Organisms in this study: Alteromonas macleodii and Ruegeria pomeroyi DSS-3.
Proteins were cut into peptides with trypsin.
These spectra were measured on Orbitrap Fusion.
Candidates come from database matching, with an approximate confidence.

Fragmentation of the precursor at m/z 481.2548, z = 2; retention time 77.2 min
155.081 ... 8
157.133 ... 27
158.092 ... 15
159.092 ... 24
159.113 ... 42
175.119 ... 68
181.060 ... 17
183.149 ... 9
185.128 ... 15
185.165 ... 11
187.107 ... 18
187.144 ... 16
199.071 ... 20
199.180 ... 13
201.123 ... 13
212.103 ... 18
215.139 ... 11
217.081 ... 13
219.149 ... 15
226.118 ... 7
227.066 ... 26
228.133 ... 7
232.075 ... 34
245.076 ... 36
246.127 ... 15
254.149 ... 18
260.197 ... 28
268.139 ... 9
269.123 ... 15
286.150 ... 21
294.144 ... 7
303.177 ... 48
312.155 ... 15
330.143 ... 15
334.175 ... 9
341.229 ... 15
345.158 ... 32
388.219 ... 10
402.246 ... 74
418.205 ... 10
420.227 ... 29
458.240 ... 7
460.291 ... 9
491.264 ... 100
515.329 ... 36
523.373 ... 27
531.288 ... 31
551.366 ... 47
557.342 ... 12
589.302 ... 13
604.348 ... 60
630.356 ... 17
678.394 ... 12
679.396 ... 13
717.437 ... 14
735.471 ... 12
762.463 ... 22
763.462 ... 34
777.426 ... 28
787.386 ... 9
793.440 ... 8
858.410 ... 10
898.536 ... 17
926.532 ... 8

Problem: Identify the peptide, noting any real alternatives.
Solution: EDIIAC[+57.0215]IK
Probability correct: 99%

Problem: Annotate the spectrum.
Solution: 260.197 y2, 420.227 y3, 491.264 y4, 604.348 y5, 717.437 y6, 245.076 b2, 227.066 b2-18, 217.081 a2, 345.158 internal-IAC[+57.0215], 458.240 internal-IIAC[+57.0215]
Further peaks fit a co-eluting peptide: LARPLPNYLVQR, 3+, precursor 480.62. Ions: 175.119 y1, 185.128 b2, 303.177 y2, 341.229 b3, 402.246 y3, 515.329 y4, 551.366 b5, 678.394 y5, 762.463 b7